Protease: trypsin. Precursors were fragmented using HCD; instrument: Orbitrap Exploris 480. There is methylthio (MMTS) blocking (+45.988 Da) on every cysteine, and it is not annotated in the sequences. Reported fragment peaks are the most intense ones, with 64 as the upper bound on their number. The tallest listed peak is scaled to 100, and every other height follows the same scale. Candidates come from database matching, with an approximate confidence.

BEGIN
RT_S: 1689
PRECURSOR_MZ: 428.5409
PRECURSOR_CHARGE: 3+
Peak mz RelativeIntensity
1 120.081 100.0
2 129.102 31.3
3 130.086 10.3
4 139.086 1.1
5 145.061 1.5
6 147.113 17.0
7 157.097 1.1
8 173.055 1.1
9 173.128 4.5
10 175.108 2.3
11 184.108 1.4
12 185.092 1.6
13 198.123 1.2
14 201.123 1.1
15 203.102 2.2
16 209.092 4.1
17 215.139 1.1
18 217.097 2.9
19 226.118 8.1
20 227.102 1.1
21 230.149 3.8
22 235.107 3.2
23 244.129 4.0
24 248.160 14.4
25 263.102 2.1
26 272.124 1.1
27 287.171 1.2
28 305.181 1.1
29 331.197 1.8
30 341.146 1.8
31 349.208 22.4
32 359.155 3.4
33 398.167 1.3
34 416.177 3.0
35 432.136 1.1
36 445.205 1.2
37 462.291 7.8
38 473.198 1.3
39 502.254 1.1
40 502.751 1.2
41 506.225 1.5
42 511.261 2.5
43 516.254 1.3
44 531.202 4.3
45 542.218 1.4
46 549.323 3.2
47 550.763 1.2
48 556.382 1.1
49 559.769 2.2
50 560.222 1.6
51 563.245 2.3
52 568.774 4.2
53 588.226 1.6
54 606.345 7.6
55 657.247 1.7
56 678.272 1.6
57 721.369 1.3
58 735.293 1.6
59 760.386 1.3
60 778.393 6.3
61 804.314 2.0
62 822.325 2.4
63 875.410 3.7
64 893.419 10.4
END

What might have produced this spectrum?
* FDKDGDGSITTK | confident, 99%

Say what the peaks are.
Imm-F 120.08, y1-H2O 129.10, y1-NH3 130.09, int(GS) 145.06, y1 147.11, int(DG) 173.06, int(SI-CO) 173.13, y3 2+ 175.11, int(TT-H2O) 185.09, int(SI) 201.12, int(TT) 203.10, int(IT) 215.14, y2-H2O 230.15, a2 235.11, int(DK) 244.13, y2 248.16, b2 263.10, y3-H2O 331.20, y3 349.21, int(DKD) 359.16, int(DKDG) 416.18, y4 462.29, y10-H2O 2+ 502.25, y10-NH3 2+ 502.75, b4 506.23, y10 2+ 511.26, y5 549.32, y11-H2O 2+ 559.77, b5 563.25, y11 2+ 568.77, y6 606.35, b6 678.27, y7 721.37, b7 735.29, y8-H2O 760.39, y8 778.39, b8-H2O 804.31, b8 822.33, y9-H2O 875.41, y9 893.42

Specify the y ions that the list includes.
y1, y2, y3, y4, y5, y6, y7, y8, y9, y10 and y11.

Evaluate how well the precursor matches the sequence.
The calculated m/z is 428.5420, so the error is -2.5 ppm.